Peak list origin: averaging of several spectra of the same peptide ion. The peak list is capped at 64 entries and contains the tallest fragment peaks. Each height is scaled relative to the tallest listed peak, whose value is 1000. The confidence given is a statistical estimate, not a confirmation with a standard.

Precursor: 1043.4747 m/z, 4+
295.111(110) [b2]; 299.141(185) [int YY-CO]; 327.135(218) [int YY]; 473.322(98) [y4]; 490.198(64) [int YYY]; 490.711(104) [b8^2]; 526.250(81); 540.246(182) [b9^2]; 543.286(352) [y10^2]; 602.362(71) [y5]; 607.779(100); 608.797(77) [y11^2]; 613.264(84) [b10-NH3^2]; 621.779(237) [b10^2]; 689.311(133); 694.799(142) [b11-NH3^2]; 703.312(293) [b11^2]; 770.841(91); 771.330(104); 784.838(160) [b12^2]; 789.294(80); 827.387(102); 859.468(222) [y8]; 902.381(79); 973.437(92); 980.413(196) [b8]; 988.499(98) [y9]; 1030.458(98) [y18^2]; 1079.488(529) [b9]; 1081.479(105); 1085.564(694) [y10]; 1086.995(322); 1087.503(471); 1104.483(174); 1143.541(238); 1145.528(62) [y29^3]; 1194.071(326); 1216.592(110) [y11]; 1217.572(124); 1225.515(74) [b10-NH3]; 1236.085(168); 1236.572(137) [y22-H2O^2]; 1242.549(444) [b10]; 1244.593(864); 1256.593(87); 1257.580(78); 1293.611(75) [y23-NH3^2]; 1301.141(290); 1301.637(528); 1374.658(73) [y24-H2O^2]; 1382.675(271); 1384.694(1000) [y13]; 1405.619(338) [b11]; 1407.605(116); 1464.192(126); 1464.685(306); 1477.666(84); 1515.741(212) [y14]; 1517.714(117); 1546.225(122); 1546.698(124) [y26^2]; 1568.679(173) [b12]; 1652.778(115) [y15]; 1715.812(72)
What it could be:
1. MYGEKQENVYYYITTLN(deam)EN(deam)YHMPAMPEGAEEGIRK (99%)
Calculated mass: 4169.8697 Da; Cleavages seen: 17 of 34

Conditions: Species: Escherichia coli. How were the ions fragmented? By HCD.